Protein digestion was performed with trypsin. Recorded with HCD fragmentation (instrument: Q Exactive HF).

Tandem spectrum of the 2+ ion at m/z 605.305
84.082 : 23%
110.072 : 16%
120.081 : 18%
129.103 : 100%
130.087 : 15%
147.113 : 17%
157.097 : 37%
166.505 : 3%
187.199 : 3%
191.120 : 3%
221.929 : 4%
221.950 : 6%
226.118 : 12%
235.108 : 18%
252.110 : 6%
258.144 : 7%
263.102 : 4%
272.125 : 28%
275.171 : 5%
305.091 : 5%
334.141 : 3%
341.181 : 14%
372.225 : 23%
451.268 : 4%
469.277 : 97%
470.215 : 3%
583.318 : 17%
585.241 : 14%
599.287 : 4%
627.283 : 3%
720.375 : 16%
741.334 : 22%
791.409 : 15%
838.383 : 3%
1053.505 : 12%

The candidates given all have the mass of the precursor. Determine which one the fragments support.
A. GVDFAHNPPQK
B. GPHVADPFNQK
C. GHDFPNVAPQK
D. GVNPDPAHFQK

Which one? A, GVDFAHNPPQK. A count of matched b and y ions gives 13 for A, 2 for B, 4 for C and 4 for D.

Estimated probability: 99%
Fragment matches:
  147.113 y1 +K
  275.171 y2 +Q
  372.225 y3 +P
  469.277 y4 +P
  583.318 y5 +N
  720.375 y6 +H
  791.409 y7 +A
  1053.505 y9 +DF
  157.097 b2 +GV
  272.125 b3 +D
  627.283 b6 +FAH
  741.334 b7 +N
  838.383 b8 +P
  130.087 y1-NH3
  258.144 y2-NH3
  451.268 y4-H2O
  129.103 a2
  226.118 internal-PQ
  235.108 internal-DF-CO
  252.110 internal-HN
  263.102 internal-DF
  334.141 internal-DFA
  470.215 internal-FAHN
  84.082 imm(K-NH3)
  110.072 imm(H)
  120.081 imm(F)